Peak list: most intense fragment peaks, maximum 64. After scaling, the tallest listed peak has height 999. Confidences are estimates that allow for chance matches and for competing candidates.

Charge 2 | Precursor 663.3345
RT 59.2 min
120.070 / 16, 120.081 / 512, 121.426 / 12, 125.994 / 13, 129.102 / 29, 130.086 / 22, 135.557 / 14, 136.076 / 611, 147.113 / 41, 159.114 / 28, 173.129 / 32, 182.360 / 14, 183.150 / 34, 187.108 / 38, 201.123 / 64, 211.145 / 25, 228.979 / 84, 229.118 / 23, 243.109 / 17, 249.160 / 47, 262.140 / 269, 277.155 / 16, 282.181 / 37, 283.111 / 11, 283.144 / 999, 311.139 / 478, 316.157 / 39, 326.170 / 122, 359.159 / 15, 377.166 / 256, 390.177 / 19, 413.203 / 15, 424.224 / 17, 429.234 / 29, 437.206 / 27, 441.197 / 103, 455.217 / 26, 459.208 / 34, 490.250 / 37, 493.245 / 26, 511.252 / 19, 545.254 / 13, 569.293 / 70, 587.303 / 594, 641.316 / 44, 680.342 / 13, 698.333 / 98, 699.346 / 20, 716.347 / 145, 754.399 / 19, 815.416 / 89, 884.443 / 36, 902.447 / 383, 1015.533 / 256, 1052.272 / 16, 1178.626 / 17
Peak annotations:
ion	m/z
y1 +K	147.113
y2 +D	262.140
y3 +N[Deamidated]	377.166
y4 +L	490.250
y5 +P	587.303
y6 +E	716.347
y7 +V	815.416
y8 +S	902.447
y9 +I	1015.533
b2 +FY	311.139
b3 +I	424.224
b4 +S	511.252
y1-18	129.102
y1-17	130.086
y3-18	359.159
y5-18	569.293
y6-18	698.333
y8-18	884.443
b4-18	493.245
a2	283.144
SV-28 internal	159.114
IS-28 internal	173.129
PL-28 internal	183.150
SV internal	187.108
IS internal	201.123
PL internal	211.145
VE internal	229.118
YI-28 internal	249.160
YI internal	277.155
VEP internal	326.170
SVEP internal	413.203
ISVE internal	429.234
PLN[Deamidated]D internal	441.197
EPLN[Deamidated] internal	455.217
F immonium	120.081
Y immonium	136.076
Best match: FYISVEPLN[Deamidated]DK, 50% or FYLSVEPLN[Deamidated]DK, 50%

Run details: Conditions of this sample: organism: Metallosphaera javensis; material: whole cells; treatment: none (host monoculture). Proteolytic enzyme: trypsin. These are HCD spectra acquired on Orbitrap Exploris 480.